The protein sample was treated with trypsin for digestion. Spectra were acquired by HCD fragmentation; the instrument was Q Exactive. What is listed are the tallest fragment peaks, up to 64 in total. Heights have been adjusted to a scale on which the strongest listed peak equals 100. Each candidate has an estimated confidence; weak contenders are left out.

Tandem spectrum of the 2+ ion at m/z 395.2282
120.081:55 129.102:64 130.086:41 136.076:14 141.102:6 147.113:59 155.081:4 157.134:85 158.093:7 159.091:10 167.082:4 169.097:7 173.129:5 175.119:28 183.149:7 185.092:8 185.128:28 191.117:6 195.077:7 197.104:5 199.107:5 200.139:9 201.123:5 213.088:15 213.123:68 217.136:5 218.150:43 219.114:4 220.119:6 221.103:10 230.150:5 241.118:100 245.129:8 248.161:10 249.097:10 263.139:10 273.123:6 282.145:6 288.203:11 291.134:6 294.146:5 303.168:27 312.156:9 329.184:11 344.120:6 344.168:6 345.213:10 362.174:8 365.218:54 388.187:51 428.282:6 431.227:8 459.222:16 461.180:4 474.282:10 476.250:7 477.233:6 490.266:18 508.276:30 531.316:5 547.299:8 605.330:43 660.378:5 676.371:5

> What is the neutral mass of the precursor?
That works out to 788.442 Da: (m/z − 1.00728) × 2.

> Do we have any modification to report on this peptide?
Yes: methylation on E4.

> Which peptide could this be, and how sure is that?
LAPE[+14.0157]FAK (confidence 90%)

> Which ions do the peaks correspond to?
int. PE[+14.0157] at 241.118; a_2 at 157.134; int. PE[+14.0157]-CO at 213.123; y_1-H2O at 129.102; y_1 at 147.113; imm(F) at 120.081; y_3 at 365.218; int. PE[+14.0157]F at 388.187; y_5 at 605.330; y_2 at 218.150; y_1-NH3 at 130.086; y_4 at 508.276; b_2 at 185.128; y_5 2+ at 303.168; y_4-H2O at 490.266; int. APE[+14.0157]F at 459.222; int. E[+14.0157]F-CO at 263.139; y_2-H2O at 200.139; int. APE[+14.0157] at 312.156; int. E[+14.0157]FA at 362.174; int. AP at 169.097; int. E[+14.0157]F at 291.134; int. E[+14.0157]F-H2O at 273.123; int. FA-CO at 191.117; int. AP-CO at 141.102; y_6 at 676.371; int. APE[+14.0157]-H2O at 294.146; y_2-NH3 at 201.123; int. FA at 219.114

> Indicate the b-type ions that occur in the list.
b2.

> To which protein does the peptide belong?
Peroxiredoxin-6 (Prdx6, O08709), residues 57 to 63 (not unique: other genes encoding it, 1).

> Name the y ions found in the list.
y1, y2, y3, y4, y5 and y6.